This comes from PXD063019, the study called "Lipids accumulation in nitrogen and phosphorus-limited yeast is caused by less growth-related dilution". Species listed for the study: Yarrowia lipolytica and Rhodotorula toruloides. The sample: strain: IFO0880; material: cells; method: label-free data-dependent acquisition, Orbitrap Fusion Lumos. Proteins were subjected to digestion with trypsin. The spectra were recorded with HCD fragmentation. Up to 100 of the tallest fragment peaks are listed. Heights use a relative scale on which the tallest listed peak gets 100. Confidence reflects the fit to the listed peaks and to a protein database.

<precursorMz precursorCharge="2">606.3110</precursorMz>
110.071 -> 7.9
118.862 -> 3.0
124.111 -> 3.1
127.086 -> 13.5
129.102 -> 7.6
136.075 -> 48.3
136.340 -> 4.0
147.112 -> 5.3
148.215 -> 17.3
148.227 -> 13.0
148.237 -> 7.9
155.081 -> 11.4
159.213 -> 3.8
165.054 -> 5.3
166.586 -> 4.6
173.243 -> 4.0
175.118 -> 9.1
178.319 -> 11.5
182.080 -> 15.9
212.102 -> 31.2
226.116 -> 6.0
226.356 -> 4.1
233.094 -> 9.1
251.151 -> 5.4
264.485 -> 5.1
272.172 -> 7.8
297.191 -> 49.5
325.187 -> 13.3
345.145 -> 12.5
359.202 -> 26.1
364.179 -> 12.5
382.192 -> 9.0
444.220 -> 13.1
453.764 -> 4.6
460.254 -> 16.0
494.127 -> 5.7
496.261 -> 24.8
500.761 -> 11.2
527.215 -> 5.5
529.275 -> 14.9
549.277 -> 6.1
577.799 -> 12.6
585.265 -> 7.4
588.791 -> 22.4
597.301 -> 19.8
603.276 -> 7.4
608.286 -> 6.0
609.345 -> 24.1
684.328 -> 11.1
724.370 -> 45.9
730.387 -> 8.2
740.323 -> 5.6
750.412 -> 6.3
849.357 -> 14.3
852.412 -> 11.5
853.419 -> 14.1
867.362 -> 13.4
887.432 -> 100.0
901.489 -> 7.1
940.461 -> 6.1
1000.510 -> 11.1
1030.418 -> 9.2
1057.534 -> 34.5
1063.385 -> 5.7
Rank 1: GPGLYDIHSPR
Confidence: firm
Also possible: none close
PTMs: none
Chemical formula: C54H82N16O16
Mass error: -1.7 ppm
Backbone bonds with an ion: 10 of 10
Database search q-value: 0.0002
Cleavage: one end was not made by the enzyme
Stretches of unproven order: none
Matched peaks: 110.07: imm H, 127.09: a2+, 136.08: imm Y, 155.08: b2+, 175.12: y1+, 212.10: b3+, 251.15: int. IH, 272.17: y2+, 297.19: a4+, 325.19: b4+, 359.20: y3+, 444.22: y7++, 496.26: y4+, 500.76: y8++, 529.28: y9++, 577.80: y10++, 585.27: b6-H2O+, 597.30: p-H2O++, 603.28: b6+, 609.35: y5+, 724.37: y6+, 853.42: b8+, 887.43: y7+, 1000.51: y8+, 1057.53: y9+